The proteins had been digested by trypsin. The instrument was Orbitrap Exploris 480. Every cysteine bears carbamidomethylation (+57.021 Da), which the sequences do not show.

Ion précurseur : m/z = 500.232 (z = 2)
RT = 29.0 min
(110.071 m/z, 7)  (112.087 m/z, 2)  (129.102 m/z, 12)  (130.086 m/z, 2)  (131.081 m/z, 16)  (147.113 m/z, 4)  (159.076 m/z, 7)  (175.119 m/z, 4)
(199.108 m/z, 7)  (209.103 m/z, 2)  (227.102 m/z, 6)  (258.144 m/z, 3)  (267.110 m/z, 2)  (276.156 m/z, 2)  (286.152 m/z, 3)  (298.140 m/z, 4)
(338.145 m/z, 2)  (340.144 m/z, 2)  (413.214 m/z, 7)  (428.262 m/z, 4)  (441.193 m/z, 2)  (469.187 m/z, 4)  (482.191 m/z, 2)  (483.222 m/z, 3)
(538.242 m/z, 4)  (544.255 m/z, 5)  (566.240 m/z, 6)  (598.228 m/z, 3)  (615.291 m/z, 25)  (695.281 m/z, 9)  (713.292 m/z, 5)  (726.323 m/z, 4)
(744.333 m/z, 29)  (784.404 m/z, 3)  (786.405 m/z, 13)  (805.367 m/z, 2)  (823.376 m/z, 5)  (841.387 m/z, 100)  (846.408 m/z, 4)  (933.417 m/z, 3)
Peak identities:
ion	m/z
y1	147.113
y2	276.156
y3	413.214
y4	544.255
y5	615.291
y6	744.333
y7	841.387
b2	159.076
y1-H2O	129.102
y1-NH3	130.086
y2-H2O	258.144
y6-H2O	726.323
y7-H2O	823.376
a2	131.081
int. PE-CO	199.108
int. PE	227.102
int. HE	267.110
int. APE	298.140
int. AMH	340.144
int. EAMH	469.187
int. PEAMH	566.240
int. PEAMHE	695.281
Imm-H	110.071
Top hit: SAPEAMHEK
Estimated probability: 0.99
Other candidates: none
Chemical formula: C41H66N12O15S
Theoretical neutral mass: 998.4491 Da
Matched intensity: 82%
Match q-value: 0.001
Termini: one end was not made by the enzyme